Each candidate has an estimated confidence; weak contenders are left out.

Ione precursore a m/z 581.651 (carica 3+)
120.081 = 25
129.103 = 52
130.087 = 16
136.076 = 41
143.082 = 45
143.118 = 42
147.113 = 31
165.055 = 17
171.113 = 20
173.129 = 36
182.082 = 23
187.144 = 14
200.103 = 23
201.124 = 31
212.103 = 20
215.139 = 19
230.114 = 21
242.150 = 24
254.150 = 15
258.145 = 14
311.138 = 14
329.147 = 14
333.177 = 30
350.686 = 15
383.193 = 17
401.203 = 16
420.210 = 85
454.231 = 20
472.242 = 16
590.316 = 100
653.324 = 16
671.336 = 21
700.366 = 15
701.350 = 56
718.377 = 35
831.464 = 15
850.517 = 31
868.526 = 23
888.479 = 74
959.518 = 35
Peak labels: 147.113 (y1 +K); 333.177 (y3 +GE); 420.210 (y4 +S); 590.316 (y6 +GI); 718.377 (y7 +Q); 831.464 (y8 +L); 888.479 (y9 +G); 959.518 (y10 +A); 143.082 (b2 +AA); 230.114 (b3 +S); 472.242 (b5 +LE); 671.336 (b7 +AQ); 129.103 (y1-18); 130.087 (y1-17); 258.145 (y2-18); 700.366 (y7-18); 701.350 (y7-17); 350.686 (y7-18^2+); 212.103 (b3-18); 454.231 (b5-18); 653.324 (b7-18); 143.118 (internal GL-28); 171.113 (internal GL); 173.129 (internal SL-28); 200.103 (internal AQ); 201.124 (internal SL); 242.150 (internal QL); 311.138 (internal EAQ-18); 329.147 (internal EAQ); 401.203 (internal ASLE)
Best match: AASLEAQLAGLQGISGEK
P(correct): 99%
Calculated mass: 1741.9210 Da
Protein match: Putative Outer membrane protein, OmpA/MotB family (NITMOv2_0198, A0A0K2G6R5)
Location: 210-227
Protein's organism: Nitrospira moscoviensis
Precursor neutral mass: 1741.931 Da

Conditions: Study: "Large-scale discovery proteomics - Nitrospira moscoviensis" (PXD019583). This one is from Nitrospira moscoviensis. Sample conditions: strain: M-1; genome: NZ_CP011801.1; material: cells; medium: NOB mineral salts medium with nitrite; setting: membrane bioreactor, steady state; extract: membrane protein fraction (DDM solubilised). The proteins had been digested by trypsin. Measured on Q Exactive.